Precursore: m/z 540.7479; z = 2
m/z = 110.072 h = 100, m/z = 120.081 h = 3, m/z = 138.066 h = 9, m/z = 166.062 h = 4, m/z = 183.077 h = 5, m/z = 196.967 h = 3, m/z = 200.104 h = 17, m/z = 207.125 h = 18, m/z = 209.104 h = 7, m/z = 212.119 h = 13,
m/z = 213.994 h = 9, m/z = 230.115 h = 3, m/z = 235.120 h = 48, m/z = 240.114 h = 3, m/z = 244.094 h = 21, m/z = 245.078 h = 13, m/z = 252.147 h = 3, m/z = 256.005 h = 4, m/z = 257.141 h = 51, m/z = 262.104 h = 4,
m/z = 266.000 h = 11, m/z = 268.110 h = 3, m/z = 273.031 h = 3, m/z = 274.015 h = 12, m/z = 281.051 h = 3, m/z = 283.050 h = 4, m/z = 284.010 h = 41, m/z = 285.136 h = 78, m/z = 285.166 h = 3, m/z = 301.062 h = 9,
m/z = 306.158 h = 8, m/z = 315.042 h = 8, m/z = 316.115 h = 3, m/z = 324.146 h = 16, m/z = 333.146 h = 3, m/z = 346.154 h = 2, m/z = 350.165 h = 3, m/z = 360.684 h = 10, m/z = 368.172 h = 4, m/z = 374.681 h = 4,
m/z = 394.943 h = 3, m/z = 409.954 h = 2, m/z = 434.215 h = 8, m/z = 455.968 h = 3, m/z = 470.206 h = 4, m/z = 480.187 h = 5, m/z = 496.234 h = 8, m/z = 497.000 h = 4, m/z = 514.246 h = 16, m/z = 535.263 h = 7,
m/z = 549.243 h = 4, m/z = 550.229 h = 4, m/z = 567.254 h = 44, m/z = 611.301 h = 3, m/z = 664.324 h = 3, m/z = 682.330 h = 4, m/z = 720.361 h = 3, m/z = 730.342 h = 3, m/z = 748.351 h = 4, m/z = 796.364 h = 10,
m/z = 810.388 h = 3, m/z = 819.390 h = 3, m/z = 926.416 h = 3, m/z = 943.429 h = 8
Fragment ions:
262.104  y2 +QD
333.146  y3 +A
470.206  y4 +H
567.254  y5 +P
796.364  y7 +TQ
943.429  y8 +F
285.136  b2 +HF
514.246  b4 +TQ
611.301  b5 +P
748.351  b6 +H
374.681  b6^2
819.390  b7 +A
244.094  y2-18
245.078  y2-17
316.115  y3-17
549.243  y5-18
550.229  y5-17
926.416  y8-17
368.172  b3-18
496.234  b4-18
730.342  b6-18
257.141  a2
720.361  a6
200.104  internal-AQ
207.125  internal-PH-28
209.104  internal-HA
230.115  internal-TQ
235.120  internal-PH
306.158  internal-PHA
434.215  internal-QPHA
110.072  Imm-H
120.081  Imm-F
Peptide: HFTQPHAQD
How sure: 99%
PTMs: none
Calculated mass: 1079.4785 Da
Precursor mass error: +2.6 ppm
From protein: Malonate--CoA ligase ACSF3, mitochondrial (ACSF3, Q4G176)
Neutral mass: 1079.481 Da

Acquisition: The biological source of the sample is Homo sapiens. For these spectra the fragmentation method was HCD.